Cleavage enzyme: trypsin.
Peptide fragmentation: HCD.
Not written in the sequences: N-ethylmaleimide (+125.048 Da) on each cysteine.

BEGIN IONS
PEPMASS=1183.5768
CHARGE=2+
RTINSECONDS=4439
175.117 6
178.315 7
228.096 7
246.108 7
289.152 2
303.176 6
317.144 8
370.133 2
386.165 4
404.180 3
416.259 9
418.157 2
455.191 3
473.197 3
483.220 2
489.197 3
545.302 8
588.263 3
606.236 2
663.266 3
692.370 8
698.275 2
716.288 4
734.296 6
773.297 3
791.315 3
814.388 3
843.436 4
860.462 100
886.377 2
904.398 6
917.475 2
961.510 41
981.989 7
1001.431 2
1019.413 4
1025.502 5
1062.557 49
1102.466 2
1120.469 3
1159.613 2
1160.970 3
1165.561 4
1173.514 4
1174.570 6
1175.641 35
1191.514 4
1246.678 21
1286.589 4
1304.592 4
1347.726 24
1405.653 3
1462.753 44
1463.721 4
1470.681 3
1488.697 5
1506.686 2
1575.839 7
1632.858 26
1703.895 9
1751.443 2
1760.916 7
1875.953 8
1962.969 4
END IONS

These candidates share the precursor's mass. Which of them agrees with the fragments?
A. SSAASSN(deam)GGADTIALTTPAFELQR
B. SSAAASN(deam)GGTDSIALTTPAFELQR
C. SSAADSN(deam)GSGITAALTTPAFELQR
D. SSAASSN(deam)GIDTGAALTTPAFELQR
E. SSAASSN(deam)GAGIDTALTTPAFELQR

Final answer: E, SSAASSN(deam)GAGIDTALTTPAFELQR.

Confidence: very high, 99%
What each peak is:
y7 860.462
y9 1062.557
y13 1462.753
y8 961.510
y10 1175.641
y15 1632.858
y12 1347.726
y11 1246.678
y16 1703.895
y3 416.259
y5 692.370
y4 545.302
y18 1875.953
b4 317.144
y14 1575.839
y19 2+ 981.989
y17 1760.916
b3 246.108
b3-H2O 228.096
precursor-H2O 2+ 1174.570
b9 734.296
y2 303.176
y1 175.117
b11 904.398
b17-H2O 1488.697
y20 2+ 1025.502
b9-H2O 716.288
b14 1191.514
b15-H2O 1286.589
y7-NH3 843.436
b14-H2O 1173.514
y19 1962.969
b12 1019.413
b5-H2O 386.165
b15 1304.592
b10 791.315
b5 404.180
b10-H2O 773.297
b16 1405.653
b13 1120.469
b8 663.266
b6-H2O 473.197
b17 1506.686
b13-H2O 1102.466
b11-H2O 886.377
a4 289.152
b7 606.236